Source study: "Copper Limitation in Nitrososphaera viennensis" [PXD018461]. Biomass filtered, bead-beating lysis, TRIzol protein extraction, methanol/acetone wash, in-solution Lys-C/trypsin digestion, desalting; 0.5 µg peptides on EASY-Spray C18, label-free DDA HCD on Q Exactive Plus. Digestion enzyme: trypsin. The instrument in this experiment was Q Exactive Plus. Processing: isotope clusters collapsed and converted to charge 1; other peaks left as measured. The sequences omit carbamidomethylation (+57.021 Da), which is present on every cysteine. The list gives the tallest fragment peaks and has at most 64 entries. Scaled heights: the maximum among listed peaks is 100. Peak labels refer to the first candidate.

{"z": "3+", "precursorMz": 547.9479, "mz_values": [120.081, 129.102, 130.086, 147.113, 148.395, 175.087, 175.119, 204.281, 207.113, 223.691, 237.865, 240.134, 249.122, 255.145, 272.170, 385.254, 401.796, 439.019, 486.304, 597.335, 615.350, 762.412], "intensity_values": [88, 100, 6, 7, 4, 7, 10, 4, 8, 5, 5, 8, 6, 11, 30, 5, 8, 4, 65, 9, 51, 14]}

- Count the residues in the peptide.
  Number of residues: 13.

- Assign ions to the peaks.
  175.12 -> y1, 272.17 -> y2, 385.25 -> y3, 486.30 -> y4, 615.35 -> y5, 762.41 -> y6, 255.15 -> y2-17, 597.34 -> y5-18, 120.08 -> imm. F

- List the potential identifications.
  FKEKEMSFETIPR [secure]

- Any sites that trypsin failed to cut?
  The peptide has 2, after K2 and K4.

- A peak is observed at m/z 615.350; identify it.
  The peak at m/z 615.350 belongs to y5, i.e. the last 5 residues (ETIPR), charge 1+.

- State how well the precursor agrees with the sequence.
  m/z (calc) = 547.9484; error = -0.8 ppm.